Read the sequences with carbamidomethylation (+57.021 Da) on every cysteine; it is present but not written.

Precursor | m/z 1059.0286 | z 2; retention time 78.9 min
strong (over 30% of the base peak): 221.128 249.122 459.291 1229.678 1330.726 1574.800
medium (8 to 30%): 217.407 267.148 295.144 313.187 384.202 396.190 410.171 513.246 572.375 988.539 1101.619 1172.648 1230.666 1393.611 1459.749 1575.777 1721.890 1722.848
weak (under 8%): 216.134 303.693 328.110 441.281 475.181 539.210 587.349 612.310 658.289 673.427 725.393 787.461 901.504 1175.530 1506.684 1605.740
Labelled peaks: 216.134 [int(SK)] | 221.128 [a2] | 249.122 [b2] | 267.148 [int(FF-28)] | 295.144 [int(FF)] | 313.187 [int(PSK)] | 396.190 [b3] | 410.171 [int(FFD)] | 441.281 [y4-18] | 459.291 [y4] | 539.210 [int(FFDE)] | 572.375 [y5] | 658.289 [b5] | 673.427 [y6] | 787.461 [y7] | 901.504 [y8] | 988.539 [y9] | 1101.619 [y10] | 1172.648 [y11] | 1229.678 [y12] | 1330.726 [y13] | 1459.749 [y14] | 1574.800 [y15] | 1721.890 [y16]
Peptide call: TFFFDETGALSNNTLPSKK
Confidence in the match: 99%
PTMs: none
Theoretical neutral mass: 2116.0477 Da
Explained intensity: 81%
Cleavages seen: 14 of 18
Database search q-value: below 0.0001
Protein: Glucosyltransferase-SI (gtfC, P13470)
Residues: 215-233
Stretches of unproven order: T1-F2, P16-K19
Likely also present: VFHEVLSMDDAATDLVNNK [z=2] - 384.202 [b3] | 513.246 [b4] | 587.349 [y5] | 612.310 [b5] | 725.393 [b6]

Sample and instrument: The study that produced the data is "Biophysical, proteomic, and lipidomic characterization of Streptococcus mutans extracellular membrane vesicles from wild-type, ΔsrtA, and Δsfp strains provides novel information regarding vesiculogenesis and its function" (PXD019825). Species sampled: Streptococcus mutans serotype C. The sample: material: cytoplasmic membrane; medium: Terleckyj defined medium; genotype: srtA deletion. enzyme=trypsin. Instrument: Q Exactive HF.